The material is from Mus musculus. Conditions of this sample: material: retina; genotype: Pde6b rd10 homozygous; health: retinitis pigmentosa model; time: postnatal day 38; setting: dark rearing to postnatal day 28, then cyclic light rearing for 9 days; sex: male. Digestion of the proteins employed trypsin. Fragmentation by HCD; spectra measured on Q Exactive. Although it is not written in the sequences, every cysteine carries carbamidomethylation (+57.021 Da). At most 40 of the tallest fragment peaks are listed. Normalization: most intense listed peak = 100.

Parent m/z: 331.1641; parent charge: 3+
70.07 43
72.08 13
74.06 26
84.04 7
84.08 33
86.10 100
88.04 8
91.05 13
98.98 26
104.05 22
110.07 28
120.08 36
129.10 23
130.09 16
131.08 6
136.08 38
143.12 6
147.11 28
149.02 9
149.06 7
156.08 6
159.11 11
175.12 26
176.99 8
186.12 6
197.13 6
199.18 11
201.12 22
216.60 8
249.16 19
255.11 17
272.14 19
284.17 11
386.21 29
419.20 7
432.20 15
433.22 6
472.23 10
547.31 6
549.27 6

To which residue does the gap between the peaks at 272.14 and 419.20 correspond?
With a residue mass of 147.07, phenylalanine (F) matches the gap of 147.06.

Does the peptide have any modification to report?
None to report.

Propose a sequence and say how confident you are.
* DRFTGMHK	very strong, 99%

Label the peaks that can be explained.
y1^2+ at 74.06, K-NH3 immonium at 84.08, a1 at 88.04, M immonium at 104.05, H immonium at 110.07, F immonium at 120.08, y1-H2O at 129.10, y1-NH3 at 130.09, y1 at 147.11, b2-NH3 at 255.11, b2 at 272.14, y2 at 284.17, b3 at 419.20, y4 at 472.23